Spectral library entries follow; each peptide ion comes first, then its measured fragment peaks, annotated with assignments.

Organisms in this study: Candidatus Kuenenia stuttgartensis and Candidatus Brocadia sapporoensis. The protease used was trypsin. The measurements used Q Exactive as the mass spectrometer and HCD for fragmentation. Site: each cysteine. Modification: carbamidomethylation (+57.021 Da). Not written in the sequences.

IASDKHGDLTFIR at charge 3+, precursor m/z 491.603
102.06 5
104.05 6
110.07 32 immonium H
112.09 4 immonium R-NH3
113.07 3
116.07 2
119.00 2
120.08 13 immonium F
129.10 58
130.05 2
130.09 10
136.08 20
141.10 2
143.12 4
145.06 5
147.11 13
148.06 5
157.10 8
157.13 21 a2+
158.09 7 y1-NH3+
159.08 4
159.09 4
169.13 13
170.06 3
173.06 9
173.13 4
175.12 31 y1+
185.13 10 b2+
187.14 14
195.09 3
197.13 6
199.18 3
201.12 2
210.09 8
215.14 4
217.08 2
217.14 2
219.11 6
226.12 8
226.16 5
228.10 18
230.08 2
231.13 17
238.08 3
244.13 6
245.13 2
246.11 9
249.16 11
251.10 3
251.15 3
254.15 3 b3-H2O+
256.09 30 internal ASD-H2O
261.06 3
262.15 3
267.12 4
274.10 29 internal ASD
277.16 7
279.10 3
288.20 3 y2+
302.15 8
319.17 27
323.17 7
341.18 18
369.18 10 b4-H2O+
386.18 5
387.19 2 b4+
408.20 3
414.25 3
415.24 4
432.26 38
435.27 3 y3+
442.73 3
443.72 4
450.20 5
479.76 19 y8++
507.27 3
521.25 6
536.32 7 y4+
543.81 5 y9++
559.29 2
565.28 3
575.28 3
577.31 2
578.29 4
595.32 100
620.36 3
631.29 4
634.29 3
644.84 5 y11++
645.33 4
649.41 13 y5+
671.35 4 y12-H2O++
680.36 8 y12++
688.37 5
708.41 28
764.43 5 y6+
809.43 2
821.45 33 y7+
881.45 3
958.51 20 y8+
Confidence: 99%